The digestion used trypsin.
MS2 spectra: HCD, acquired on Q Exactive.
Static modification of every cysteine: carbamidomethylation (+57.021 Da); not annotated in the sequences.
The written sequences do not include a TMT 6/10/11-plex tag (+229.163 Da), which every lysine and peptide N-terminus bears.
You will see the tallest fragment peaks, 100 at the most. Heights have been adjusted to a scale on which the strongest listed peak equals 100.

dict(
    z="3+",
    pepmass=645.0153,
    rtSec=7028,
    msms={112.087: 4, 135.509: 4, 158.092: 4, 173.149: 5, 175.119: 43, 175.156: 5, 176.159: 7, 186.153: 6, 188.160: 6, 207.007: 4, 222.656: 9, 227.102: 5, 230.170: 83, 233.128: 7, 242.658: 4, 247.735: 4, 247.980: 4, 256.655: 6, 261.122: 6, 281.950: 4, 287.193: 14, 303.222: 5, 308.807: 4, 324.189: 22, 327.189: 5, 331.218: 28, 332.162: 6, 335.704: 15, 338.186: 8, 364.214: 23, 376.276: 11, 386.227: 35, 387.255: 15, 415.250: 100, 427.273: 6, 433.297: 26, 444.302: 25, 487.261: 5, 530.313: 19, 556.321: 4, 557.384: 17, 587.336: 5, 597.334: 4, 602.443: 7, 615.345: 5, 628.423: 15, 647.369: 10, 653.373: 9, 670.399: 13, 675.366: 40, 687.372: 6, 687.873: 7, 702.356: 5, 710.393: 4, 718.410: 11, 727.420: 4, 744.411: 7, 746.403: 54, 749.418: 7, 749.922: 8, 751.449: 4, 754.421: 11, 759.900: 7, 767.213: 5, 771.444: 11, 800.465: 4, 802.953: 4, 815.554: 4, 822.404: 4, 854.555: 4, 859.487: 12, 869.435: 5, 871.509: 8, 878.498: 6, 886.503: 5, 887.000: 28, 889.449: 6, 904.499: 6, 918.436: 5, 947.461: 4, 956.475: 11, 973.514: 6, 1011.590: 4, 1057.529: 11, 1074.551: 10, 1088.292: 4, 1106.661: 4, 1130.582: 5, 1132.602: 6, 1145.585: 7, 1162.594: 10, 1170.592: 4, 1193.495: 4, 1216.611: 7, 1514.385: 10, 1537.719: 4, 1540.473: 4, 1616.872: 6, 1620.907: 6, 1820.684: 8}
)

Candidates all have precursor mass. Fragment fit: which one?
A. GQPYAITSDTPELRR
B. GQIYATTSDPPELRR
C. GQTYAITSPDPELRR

Selected: A, GQPYAITSDTPELRR. Ion types: b and y; matched: 18 for A, 9 for B and 9 for C.

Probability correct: 0.99
Interpreted peaks: [(112.087, "Imm-R-NH3"), (158.092, "y1-NH3"), (175.119, "y1"), (222.656, "y3^2+"), (227.102, "PE internal"), (230.170, "cleaved tag"), (233.128, "PY-CO internal"), (261.122, "PY internal"), (287.193, "b1"), (327.189, "y5-NH3^2+"), (331.218, "y2"), (332.162, "PYA internal"), (335.704, "y5^2+"), (386.227, "y6^2+"), (387.255, "a2"), (415.250, "b2"), (427.273, "y3-NH3"), (444.302, "y3"), (487.261, "y8^2+"), (556.321, "y4-NH3"), (647.369, "a4"), (653.373, "y5-NH3"), (670.399, "y5"), (675.366, "b4"), (718.410, "a5"), (746.403, "b5"), (754.421, "y6-NH3"), (759.900, "y13^2+"), (771.444, "y6"), (859.487, "b6"), (956.475, "y8-NH3"), (973.514, "y8"), (1057.529, "y9-NH3"), (1074.551, "y9"), (1162.594, "b9")]